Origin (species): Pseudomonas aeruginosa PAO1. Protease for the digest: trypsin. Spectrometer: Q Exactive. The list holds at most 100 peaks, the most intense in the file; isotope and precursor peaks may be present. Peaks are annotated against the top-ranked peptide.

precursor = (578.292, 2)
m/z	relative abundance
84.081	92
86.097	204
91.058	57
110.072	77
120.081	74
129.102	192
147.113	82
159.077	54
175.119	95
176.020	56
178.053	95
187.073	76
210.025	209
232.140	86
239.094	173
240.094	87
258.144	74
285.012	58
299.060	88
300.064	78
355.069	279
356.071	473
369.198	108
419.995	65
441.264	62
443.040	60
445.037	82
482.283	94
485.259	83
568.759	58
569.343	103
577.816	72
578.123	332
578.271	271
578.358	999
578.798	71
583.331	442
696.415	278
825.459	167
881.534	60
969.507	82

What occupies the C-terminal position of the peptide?
Arginine (R)

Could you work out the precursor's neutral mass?
A neutral mass of 1154.569 Da follows from (m/z − 1.00728) × 2.

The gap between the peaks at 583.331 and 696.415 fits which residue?
The gap amounts to 113.084; the matching residue is leucine or isoleucine (L/I) at residue mass 113.084.

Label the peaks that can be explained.
175.119 y1 +R; 232.140 y2 +G; 369.198 y3 +H; 482.283 y4 +L; 583.331 y5 +T; 696.415 y6 +L; 825.459 y7 +E; 969.507 y9 +GS; 485.259 y9++; 187.073 b2 +AD; 159.077 a2; 86.097 L/I immonium; 110.072 H immonium

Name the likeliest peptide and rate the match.
ADGSELTLHGR
Probability: 99%

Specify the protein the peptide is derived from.
Malate synthase G (glcB, Q9I636), residues 324 to 334.

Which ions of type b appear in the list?
b2.

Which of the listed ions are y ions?
y1, y2, y3, y4, y5, y6, y7 and y9.

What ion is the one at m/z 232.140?
m/z: 232.140 | Ion: y2 | Description: the last 2 residues (GR), charge 1+